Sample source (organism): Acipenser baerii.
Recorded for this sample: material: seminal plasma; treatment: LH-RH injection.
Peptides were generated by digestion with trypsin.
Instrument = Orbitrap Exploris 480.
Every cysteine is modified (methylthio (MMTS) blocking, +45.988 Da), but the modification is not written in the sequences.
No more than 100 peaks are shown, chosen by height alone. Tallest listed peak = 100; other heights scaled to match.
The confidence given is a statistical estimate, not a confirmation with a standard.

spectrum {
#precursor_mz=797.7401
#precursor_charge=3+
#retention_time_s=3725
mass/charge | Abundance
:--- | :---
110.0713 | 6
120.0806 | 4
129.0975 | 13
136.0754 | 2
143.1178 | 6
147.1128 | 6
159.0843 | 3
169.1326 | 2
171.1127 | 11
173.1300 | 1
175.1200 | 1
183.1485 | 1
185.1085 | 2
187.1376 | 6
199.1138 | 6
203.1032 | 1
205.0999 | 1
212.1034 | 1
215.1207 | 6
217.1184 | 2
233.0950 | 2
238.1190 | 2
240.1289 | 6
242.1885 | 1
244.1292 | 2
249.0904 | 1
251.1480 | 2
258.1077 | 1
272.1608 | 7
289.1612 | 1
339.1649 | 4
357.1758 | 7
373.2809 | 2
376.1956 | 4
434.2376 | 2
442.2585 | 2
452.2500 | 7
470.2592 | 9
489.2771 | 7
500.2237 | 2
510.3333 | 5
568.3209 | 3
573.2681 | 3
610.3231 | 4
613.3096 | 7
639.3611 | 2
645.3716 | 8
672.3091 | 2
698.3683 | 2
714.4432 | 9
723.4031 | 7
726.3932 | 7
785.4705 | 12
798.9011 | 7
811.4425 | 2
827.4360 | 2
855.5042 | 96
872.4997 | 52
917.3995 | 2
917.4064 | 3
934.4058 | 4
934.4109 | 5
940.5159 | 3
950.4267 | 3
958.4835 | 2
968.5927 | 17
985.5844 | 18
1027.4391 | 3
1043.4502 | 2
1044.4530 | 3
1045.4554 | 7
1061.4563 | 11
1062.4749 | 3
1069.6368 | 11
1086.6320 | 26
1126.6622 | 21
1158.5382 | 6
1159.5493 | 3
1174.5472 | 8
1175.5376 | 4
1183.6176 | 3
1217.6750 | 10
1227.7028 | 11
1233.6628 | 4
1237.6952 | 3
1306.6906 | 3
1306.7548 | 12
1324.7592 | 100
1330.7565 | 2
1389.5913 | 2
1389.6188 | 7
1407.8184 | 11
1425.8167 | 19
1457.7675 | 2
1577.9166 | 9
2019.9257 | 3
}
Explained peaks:
872.4997 → y8
1086.6320 → y10
985.5844 → y9
785.4705 → y7
1061.4563 → b9
1217.6750 → y11
1174.5472 → b10
272.1608 → int(ISA)
110.0713 → imm. H
147.1128 → y1
120.0806 → imm. F
1330.7565 → y12
1389.5913 → b12-17
1043.4502 → b9-18
373.2809 → y3
672.3091 → b6-18
242.1885 → y2-18
Rank 1: [Gln->pyro-Glu]-QKTTM[Oxidation]TNEQLMTISAGFHLLK
ID confidence: fair, 80%
Not ruled out: [Gln->pyro-Glu]-QKTTMTNEQLM[Oxidation]TISAGFHLLK (speculative, 20%)
Observed mass: 2390.198 Da